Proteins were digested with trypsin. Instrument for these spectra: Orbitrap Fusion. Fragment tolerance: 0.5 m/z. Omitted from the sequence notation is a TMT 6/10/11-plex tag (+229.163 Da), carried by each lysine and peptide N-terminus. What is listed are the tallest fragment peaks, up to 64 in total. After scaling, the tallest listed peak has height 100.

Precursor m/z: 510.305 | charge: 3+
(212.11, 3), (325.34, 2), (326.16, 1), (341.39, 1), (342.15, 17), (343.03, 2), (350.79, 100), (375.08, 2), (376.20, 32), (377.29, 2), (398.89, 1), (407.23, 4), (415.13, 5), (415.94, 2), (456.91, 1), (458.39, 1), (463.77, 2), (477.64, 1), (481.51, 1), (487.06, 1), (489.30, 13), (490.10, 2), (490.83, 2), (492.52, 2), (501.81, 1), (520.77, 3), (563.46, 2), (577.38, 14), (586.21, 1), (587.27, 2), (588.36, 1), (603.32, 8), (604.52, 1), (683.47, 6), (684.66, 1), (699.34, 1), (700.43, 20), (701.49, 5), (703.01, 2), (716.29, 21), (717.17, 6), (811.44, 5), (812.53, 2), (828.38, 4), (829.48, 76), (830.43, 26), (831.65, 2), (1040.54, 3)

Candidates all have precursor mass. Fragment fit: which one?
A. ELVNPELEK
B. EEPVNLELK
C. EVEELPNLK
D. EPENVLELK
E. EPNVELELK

The answer is EVEELPNLK, option C. A count of matched b and y ions gives 2 for A, 5 for B, 12 for C, 7 for D and 4 for E.

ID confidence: high, 99%
Interpreted peaks: y4-NH3²⁺ or y4-H2O²⁺ at 342.15; y4²⁺ at 350.79; y1 at 376.20; y1 iso1 at 377.29; y5²⁺ at 407.23; b5²⁺ at 415.13; b6²⁺ at 463.77; y2 at 489.30; b7²⁺ at 520.77; b8²⁺ at 577.38; y3 at 603.32; y4-NH3 at 683.47; y4-NH3 iso1 at 684.66; y4 at 700.43; y4 iso1 at 701.49; b4 at 716.29; b4 iso1 at 717.17; b5-H2O at 811.44; b5-H2O iso1 at 812.53; b5 at 829.48; b5 iso1 at 830.43; b7 at 1040.54